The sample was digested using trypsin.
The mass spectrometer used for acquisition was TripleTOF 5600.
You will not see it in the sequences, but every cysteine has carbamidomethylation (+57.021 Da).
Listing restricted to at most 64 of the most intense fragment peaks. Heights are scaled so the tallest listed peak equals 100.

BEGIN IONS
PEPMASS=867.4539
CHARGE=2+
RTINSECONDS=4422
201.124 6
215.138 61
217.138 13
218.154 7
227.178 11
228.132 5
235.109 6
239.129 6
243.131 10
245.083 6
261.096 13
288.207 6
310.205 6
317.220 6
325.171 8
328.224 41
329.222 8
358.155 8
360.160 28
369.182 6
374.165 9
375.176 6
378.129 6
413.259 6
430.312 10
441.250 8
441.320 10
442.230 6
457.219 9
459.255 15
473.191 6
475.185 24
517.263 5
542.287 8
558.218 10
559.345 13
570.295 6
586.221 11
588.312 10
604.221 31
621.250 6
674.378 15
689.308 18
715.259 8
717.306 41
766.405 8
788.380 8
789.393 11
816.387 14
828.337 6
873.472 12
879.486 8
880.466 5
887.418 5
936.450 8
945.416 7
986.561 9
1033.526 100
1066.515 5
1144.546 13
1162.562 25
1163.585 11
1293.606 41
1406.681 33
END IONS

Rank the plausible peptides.
TIILMEPFDDELVAK, 99%

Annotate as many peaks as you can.
201.124: y2-NH3, 215.138: b2, 218.154: y2, 227.178: internal-II, 317.220: y3, 328.224: b3, 378.129: internal-FDD, 475.185: internal-PFDD, 517.263: y9++, 559.345: y5, 604.221: internal-PFDDE, 674.378: y6, 717.306: internal-PFDDEL, 789.393: y7, 936.450: y8, 1033.526: y9, 1144.546: y10-H2O, 1162.562: y10, 1293.606: y11, 1406.681: y12

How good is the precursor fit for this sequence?
Calc. m/z 867.4551, error -1.4 ppm.

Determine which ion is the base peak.
m/z 1033.526 is y9: the last 9 residues (PFDDELVAK), charge 1+.

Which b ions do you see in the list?
b2 and b3.